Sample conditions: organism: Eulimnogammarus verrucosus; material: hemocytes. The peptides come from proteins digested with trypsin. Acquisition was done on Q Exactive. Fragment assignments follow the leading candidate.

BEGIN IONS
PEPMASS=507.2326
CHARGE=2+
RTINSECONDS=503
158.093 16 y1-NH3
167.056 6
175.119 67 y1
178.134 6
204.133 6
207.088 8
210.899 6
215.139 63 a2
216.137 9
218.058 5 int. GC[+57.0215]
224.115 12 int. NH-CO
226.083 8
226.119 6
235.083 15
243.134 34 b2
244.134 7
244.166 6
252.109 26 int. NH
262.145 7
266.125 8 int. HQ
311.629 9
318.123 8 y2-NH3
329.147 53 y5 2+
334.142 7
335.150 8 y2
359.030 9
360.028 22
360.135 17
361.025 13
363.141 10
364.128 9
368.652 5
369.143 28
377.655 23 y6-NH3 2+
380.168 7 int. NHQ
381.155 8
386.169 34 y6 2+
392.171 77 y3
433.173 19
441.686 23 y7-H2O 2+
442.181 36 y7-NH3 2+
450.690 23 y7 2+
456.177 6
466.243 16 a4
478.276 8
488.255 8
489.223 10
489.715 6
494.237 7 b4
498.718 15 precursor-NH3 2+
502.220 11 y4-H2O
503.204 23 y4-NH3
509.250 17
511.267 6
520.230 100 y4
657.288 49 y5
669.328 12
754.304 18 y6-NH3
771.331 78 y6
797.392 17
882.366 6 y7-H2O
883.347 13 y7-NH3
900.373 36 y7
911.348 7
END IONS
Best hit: IENHQGC[+57.0215]R
Reliability: near certain, 99%
Modifications: carbamidomethylation on C7 | Molecular formula: C39H64N16O14S | Monoisotopic mass: 1012.4509 Da | Precursor mass error: -0.2 ppm | Backbone bonds with an ion: 7 of 7 | Observed mass: 1012.451 Da | Residues the ladder does not order: none